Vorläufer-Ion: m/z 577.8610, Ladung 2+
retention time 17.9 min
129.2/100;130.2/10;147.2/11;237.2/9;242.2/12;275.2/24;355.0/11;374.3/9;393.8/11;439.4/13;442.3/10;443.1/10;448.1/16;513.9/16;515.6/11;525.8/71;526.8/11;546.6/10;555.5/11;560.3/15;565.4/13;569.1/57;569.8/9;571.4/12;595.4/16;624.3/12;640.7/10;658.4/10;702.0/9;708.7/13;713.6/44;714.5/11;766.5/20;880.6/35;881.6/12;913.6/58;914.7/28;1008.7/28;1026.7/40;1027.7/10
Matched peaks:
129.2  y1-H2O
147.2  y1
242.2  b2
275.2  y2
374.3  y3
442.3  b4
513.9  y9^2
569.1  precursor-H2O^2
713.6  y6
714.5  y6 M+1
880.6  b8
881.6  b8 M+1
913.6  y8
914.7  y8 M+1
1008.7  b9
1026.7  y9
1027.7  y9 M+1
Peptide matches:
- KLAEPELVKK (secure)
Chemical formula: C53H95N13O15
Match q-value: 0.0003
Protein's organism: Methylorubrum extorquens
Order not fixed by the main ion series: A3-E4, P5-L7

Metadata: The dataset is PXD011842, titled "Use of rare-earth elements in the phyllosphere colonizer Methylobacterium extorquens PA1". The sample was sourced from Methylorubrum extorquens PA1. Recorded for this sample: strain: PA1; material: bacterial cells. The digest was prepared with trypsin. Mass spectrometer: Orbitrap Fusion. Fragmentation method: HCD. Fragment masses are of low resolution, good to about 0.5 m/z.